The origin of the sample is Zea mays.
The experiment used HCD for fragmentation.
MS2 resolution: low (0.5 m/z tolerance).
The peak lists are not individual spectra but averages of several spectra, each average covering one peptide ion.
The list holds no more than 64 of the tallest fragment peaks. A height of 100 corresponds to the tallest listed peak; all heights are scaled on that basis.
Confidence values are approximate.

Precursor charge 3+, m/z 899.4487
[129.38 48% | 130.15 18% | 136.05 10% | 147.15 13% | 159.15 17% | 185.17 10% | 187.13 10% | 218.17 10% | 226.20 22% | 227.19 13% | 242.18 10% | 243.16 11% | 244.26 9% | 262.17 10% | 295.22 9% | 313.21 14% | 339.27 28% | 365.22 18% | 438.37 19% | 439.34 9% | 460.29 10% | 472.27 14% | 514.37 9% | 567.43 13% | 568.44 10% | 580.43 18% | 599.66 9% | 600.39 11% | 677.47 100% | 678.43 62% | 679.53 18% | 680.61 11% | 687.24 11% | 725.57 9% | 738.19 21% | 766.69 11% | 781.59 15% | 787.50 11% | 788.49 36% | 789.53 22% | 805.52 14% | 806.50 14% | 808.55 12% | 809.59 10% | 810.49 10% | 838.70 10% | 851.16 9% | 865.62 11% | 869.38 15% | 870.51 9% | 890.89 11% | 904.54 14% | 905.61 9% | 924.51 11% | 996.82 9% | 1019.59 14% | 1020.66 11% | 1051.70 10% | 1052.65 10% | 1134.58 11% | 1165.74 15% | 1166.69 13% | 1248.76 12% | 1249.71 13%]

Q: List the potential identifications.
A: {"KLPQIVEGWNGPEDNDVQPSQFAK": "99%"}

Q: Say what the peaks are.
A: 147.15 (y1), 159.15 (immonium W), 218.17 (y2), 242.18 (b2), 339.27 (b3), 365.22 (y3), 567.43 (y10 2+), 580.43 (y5 or b5), 677.47 (y6), 738.19 (y13 2+), 766.69 (y14 2+), 787.50 (y7-H2O), 788.49 (y7-NH3), 789.53 (y7-NH3 M+1), 805.52 (y7), 808.55 (b7), 865.62 (b8), 904.54 (y8), 905.61 (y8 M+1), 1019.59 (y9), 1020.66 (y9 M+1), 1051.70 (b9), 1165.74 (b10), 1248.76 (y11)